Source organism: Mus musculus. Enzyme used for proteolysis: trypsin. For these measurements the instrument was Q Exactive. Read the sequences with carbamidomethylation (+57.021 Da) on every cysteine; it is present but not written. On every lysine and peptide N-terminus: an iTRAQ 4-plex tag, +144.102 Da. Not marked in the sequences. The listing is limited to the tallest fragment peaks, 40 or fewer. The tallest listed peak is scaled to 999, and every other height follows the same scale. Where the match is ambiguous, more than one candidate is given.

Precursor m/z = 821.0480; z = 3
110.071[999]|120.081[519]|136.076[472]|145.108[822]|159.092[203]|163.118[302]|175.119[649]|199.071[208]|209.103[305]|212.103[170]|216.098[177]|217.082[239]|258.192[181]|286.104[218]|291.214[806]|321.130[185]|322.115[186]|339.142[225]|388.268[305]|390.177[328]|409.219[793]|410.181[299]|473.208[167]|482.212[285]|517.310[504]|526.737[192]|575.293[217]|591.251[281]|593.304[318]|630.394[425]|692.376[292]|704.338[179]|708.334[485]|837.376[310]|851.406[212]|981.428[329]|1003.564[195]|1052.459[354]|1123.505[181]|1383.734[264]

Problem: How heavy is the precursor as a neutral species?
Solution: The neutral mass is 2460.122 Da, from (m/z − 1.00728) × 3.

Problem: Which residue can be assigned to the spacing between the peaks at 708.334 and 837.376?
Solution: Gap 129.042: glutamate (E), residue mass 129.043.

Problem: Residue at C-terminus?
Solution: Y (tyrosine).

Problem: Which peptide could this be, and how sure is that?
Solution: {"YTPSN(+0.98)ESGAAASESLFISNHAY": "near certain"}

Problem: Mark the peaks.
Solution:
m/z 110.071: imm H
m/z 145.108: cleaved tag
m/z 409.219: b2+
m/z 120.081: imm F
m/z 708.334: b5+
m/z 136.076: imm Y
m/z 1052.459: b9+
m/z 981.428: b8+
m/z 390.177: y3+
m/z 593.304: b4+
m/z 837.376: b6+
m/z 209.103: internal HA
m/z 410.181: internal SNHA
m/z 591.251: y5+
m/z 217.082: internal ES
m/z 339.142: internal SNH
m/z 575.293: b4-H2O+
m/z 851.406: y7+
m/z 199.071: internal ES-H2O
m/z 321.130: internal SNH-H2O
m/z 1123.505: b10+
m/z 704.338: y6+
m/z 216.098: internal SGA

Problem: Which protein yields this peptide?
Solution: Fructose-bisphosphate aldolase (Aldoart2, A6ZI47), residues 343 to 364.

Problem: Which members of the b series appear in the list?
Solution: b2, b4, b5, b6, b8, b9 and b10.